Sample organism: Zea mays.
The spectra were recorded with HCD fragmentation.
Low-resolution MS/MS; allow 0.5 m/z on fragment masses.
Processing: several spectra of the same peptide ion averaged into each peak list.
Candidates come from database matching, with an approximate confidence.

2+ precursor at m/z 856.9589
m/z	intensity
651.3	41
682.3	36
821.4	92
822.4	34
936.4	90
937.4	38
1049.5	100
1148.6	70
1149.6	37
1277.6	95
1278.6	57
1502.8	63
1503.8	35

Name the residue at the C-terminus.
Lysine (K).

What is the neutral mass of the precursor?
That works out to 1711.903 Da: (m/z − 1.00728) × 2.

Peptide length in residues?
15 residues.

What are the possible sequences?
PLPQEVLDGIEDLFK (99%)

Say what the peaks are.
651.3 is y5; 821.4 is y7; 936.4 is y8; 1049.5 is y9; 1148.6 is y10; 1277.6 is y11; 1502.8 is y13; 822.4 is y7 iso1; 937.4 is y8 iso1; 1149.6 is y10 iso1; 1278.6 is y11 iso1; 1503.8 is y13 iso1